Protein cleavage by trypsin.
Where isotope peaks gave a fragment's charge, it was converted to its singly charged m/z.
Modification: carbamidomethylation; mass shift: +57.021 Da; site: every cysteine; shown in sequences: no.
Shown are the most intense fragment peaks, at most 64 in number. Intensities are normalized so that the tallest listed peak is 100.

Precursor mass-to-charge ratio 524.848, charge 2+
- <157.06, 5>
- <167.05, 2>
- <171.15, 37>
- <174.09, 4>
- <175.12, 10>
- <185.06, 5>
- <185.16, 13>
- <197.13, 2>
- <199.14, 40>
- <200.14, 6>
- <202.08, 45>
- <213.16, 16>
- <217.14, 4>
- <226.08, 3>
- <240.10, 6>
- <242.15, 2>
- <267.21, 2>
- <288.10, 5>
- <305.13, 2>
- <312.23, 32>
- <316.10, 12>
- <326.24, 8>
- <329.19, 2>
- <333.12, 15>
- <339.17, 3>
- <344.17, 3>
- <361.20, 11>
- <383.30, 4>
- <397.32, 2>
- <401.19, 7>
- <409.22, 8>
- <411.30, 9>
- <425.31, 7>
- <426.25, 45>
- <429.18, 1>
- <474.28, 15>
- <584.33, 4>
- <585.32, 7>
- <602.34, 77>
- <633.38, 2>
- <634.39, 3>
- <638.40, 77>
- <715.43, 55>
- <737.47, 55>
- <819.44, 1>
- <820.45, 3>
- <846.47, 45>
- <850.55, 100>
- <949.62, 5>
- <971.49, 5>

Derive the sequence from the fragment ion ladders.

The precursor's neutral mass is 1047.681 Da, given m/z 524.848 and charge 2+.

y series, C-terminal residue first, counted from water plus a proton (19.018):
y1 175.12: +156.10 = R
y3 329.19: +154.07 = a gap (could be G + P, in either order)
y4 426.25: +97.06 = P
y6 638.40: +212.15 = a gap (could be L/I + V, in either order)
y7 737.47: +99.07 = V
y8 850.55: +113.08 = L/I
y9 949.62: +99.07 = V
MH+ - last y ion: 99.07 = V

b ions in order from the N-terminus, measured from a proton (1.007):
b2 199.14: +198.13 = maybe V + V
b3 312.23: +113.09 = L/I
b4 411.30: +99.07 = V

What the steps support is VVLV[212.15 Da]P[154.07 Da]R; they leave the rest open. Each L may be isoleucine.

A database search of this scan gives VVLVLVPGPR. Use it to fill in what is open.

212.15 Da is LV, whose residues add up to 212.152.
154.07 Da is GP, whose residues add up to 154.074.
Whole peptide: calculated 1047.680 Da, measured 1047.681.

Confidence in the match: very strong, 99%
Peak labels: 850.55 -> y8, 638.40 -> y6, 737.47 -> y7, 426.25 -> y4, 199.14 -> b2, 171.15 -> a2, 312.23 -> b3, 213.16 -> VL internal, 185.16 -> VL-CO internal, 175.12 -> y1, 411.30 -> b4, 409.22 -> y4-NH3, 326.24 -> LVL internal, 425.31 -> VLVL internal, 949.62 -> y9, 383.30 -> a4, 197.13 -> VP internal, 329.19 -> y3